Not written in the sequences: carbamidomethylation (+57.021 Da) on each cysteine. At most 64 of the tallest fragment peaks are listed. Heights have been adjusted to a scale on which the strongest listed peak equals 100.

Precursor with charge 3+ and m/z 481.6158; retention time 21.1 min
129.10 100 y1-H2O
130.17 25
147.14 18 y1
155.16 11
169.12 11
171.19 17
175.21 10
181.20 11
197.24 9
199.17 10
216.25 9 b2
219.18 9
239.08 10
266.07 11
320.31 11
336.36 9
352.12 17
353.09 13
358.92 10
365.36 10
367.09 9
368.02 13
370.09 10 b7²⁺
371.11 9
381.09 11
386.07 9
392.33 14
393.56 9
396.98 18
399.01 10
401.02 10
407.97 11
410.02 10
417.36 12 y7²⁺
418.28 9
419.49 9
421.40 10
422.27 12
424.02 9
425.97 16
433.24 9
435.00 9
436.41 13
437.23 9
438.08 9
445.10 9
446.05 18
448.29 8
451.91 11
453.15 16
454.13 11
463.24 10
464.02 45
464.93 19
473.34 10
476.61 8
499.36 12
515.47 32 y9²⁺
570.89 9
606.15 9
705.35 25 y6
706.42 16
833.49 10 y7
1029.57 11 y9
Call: SKPTPVKPNYALK
Assignment confidence: 0.99
Calculated mass: 1441.8293 Da
Source protein: WD repeat-containing protein 5 (WDR5, P61964)
Position in protein: 26-38
Observed mass: 1441.826 Da
Peptide ends: one end was not made by the enzyme

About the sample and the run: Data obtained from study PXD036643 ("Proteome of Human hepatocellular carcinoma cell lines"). Sample origin: Homo sapiens. Recorded for this sample: run type: fraction series; strain: HCCLM3; material: cultured cells; health: hepatocellular carcinoma; medium: DMEM with 10% fetal bovine serum; extract: whole-cell lysate tryptic peptides, high-pH reversed-phase fractionated; fraction: 6. Cleavage enzyme: trypsin. These are HCD spectra acquired on Q Exactive HF. Fragment m/z values are accurate only to about 0.5.